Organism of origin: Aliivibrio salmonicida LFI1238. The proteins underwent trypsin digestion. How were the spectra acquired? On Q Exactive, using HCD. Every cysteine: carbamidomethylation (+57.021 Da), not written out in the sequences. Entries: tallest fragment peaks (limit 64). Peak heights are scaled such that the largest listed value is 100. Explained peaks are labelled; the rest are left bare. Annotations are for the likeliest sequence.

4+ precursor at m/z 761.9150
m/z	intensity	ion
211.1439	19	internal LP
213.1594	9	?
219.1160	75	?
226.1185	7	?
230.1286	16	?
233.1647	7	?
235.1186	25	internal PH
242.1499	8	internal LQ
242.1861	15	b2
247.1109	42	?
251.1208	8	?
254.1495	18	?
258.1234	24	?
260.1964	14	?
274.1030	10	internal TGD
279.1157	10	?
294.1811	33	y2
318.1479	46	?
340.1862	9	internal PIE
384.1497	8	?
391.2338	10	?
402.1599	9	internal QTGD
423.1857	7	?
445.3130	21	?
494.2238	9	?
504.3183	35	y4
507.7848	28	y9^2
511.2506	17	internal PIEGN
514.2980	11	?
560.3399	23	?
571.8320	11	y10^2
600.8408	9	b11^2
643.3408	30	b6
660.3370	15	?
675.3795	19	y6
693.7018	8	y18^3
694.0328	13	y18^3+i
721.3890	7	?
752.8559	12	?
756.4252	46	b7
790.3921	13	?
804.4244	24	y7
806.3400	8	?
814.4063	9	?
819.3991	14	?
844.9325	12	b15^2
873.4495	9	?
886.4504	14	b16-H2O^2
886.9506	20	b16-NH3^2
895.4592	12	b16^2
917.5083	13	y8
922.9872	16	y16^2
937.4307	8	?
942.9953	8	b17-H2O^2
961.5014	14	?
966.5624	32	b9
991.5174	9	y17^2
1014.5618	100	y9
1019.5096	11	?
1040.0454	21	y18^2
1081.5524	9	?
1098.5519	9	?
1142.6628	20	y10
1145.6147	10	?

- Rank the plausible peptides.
  1. KLQTGDLPLPHMGWNTIKPIEGNPLFK	near certain

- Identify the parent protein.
  Imidazole glycerol phosphate synthase subunit HisH (hisH, B6EJ91), residues 113 to 139.

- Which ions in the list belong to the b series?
  b2, b6, b7, b9, b11, b15 and b16.